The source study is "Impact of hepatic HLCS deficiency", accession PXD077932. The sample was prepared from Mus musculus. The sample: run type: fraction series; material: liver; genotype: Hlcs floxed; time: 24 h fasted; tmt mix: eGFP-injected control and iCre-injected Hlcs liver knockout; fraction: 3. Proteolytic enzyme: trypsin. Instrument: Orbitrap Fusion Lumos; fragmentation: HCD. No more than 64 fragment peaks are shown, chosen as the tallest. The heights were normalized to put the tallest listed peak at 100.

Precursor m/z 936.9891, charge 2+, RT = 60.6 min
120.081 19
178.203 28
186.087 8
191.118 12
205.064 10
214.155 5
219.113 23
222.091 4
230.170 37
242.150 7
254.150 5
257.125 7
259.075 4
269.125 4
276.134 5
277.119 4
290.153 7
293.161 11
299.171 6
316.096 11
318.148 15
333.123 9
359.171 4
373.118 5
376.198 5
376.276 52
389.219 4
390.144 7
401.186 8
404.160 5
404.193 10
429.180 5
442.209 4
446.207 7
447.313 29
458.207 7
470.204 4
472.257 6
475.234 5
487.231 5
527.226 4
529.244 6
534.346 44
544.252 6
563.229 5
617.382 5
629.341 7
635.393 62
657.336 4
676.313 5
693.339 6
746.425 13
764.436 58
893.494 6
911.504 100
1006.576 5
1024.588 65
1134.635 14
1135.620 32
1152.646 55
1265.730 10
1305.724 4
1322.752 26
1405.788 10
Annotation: 120.081 = immonium F; 186.087 = internal-GQ; 191.118 = a(2); 205.064 = internal-M[Oxidation]G; 214.155 = internal-IQ-CO; 219.113 = b(2); 230.170 = whole tag; 242.150 = internal-IQ; 257.125 = internal-AGQ; 276.134 = b(3); 277.119 = internal-FE; 299.171 = internal-GIQ; 318.148 = internal-M[Oxidation]GI; 333.123 = internal-GQM[Oxidation]; 376.198 = a(4); 376.276 = y(1); 389.219 = internal-QLF; 390.144 = internal-GQM[Oxidation]G; 404.160 = internal-AGQM[Oxidation]; 404.193 = b(4); 446.207 = internal-QM[Oxidation]GI; 447.313 = y(2); 487.231 = b(5)-CH4SO; 534.346 = y(3); 544.252 = b(6)-CH4SO; 617.382 = y(4)-H2O; 635.393 = y(4); 657.336 = b(7)-CH4SO; 746.425 = y(5)-H2O; 764.436 = y(5); 893.494 = y(6)-H2O; 911.504 = y(6); 1006.576 = y(7)-H2O; 1024.588 = y(7); 1134.635 = y(8)-H2O; 1135.620 = y(8)-NH3; 1152.646 = y(8); 1265.730 = y(9); 1305.724 = y(10)-NH3; 1322.752 = y(10); 1405.788 = y(11)-CH4SO
First choice: FAGQM[Oxidation]GIQLFETSAK[TMT6plex]
Chance of being right: 0.99
Mass error: -0.9 ppm
Matched intensity: 84%
Cleavages seen: 13 of 14
Protein match: Ras-related protein Rab-35 (Rab35, Q6PHN9)
Species: Mus musculus
Neutral mass: 1871.964 Da
Residues the ladder does not order: F1-A2